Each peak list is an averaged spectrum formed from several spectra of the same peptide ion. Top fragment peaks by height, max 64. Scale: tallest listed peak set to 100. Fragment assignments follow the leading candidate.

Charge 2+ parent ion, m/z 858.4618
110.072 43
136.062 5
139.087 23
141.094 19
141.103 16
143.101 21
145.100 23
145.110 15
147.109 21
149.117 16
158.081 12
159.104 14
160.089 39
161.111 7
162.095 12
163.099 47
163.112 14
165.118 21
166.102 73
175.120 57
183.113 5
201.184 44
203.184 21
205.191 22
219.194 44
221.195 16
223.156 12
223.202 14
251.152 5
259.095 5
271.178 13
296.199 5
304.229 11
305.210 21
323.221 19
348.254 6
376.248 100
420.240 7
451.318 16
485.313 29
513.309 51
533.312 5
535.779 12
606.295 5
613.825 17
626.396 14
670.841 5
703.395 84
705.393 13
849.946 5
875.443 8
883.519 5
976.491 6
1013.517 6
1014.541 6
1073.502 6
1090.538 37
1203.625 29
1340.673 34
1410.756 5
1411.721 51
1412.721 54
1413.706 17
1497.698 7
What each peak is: 175.120 (y1 +R), 703.395 (y7), 875.443 (y9 +GD), 976.491 (y10 +T), 1090.538 (y11 +N), 1203.625 (y12 +I), 1340.673 (y13 +H), 670.841 (y13(2+)), 376.248 (b1 +(+304.21)-A), 513.309 (b2 +H), 626.396 (b3 +I), 1013.517 (b7), 535.779 (b8(2+) +G), 613.825 (b10(2+) +VG), 271.178 (y2-NH3), 1073.502 (y11-NH3), 1411.721 (b12-NH3), 348.254 (a1), 485.313 (a2), 849.946 (p-NH3(2+)), 223.156 (internal-HI-CO), 251.152 (internal-HI), 110.072 (imm H), 305.210 (whole tag), 1412.721 (b12-NH3 13C), 1413.706 (b12-NH3 13C2)
Best match: (+304.21)-AHINTGDGVGMAIR
Confidence: 0.99
Modifications: an iTRAQ 8-plex tag on the N-terminus; Formula: C65[13C]7H122N23[15N]O22S; Organism: Escherichia coli

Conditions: Species sampled: Escherichia coli. Fragmented by HCD.